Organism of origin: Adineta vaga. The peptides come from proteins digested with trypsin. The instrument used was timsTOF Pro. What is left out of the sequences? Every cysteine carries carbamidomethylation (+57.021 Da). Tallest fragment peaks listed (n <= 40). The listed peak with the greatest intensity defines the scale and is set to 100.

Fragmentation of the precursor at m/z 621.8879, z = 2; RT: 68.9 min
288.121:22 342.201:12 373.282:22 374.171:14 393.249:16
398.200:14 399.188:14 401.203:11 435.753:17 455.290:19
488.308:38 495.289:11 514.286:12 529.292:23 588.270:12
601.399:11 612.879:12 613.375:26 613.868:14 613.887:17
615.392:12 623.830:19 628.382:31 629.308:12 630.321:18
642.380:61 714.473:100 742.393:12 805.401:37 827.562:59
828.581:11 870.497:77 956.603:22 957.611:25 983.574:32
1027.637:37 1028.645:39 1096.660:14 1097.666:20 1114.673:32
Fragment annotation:
| m/z | ion |
|---|---|
| 373.282 | y_3 |
| 488.308 | y_4 |
| 601.399 | y_5 |
| 714.473 | y_6 |
| 827.562 | y_7 |
| 956.603 | y_8 |
| 1027.637 | y_9 |
| 1114.673 | y_10 |
| 529.292 | b_5 |
| 642.380 | b_6 |
| 870.497 | b_8 |
| 435.753 | b_8(2+) |
| 983.574 | b_9 |
| 1096.660 | b_10 |
| 398.200 | b_4-18 |
| 399.188 | b_4-17 |
| 612.879 | prec-18(2+) |
| 613.375 | prec-17(2+) |
| 288.121 | internal-SAE |
| 342.201 | internal-LLS[Formyl] |
| 401.203 | internal-SAEI |
| 455.290 | internal-ILLS[Formyl] |
| 957.611 | y_8 13C |
| 1028.645 | y_9 13C |
Best hit: KSAEILLS[Formyl]LLK
ID confidence: 90%
Runners-up: -
Modifications: formylation on S8; Chemical formula: C57H103N13O17; Precursor mass error: +1.4 ppm; Backbone bonds with an ion: 10 of 10; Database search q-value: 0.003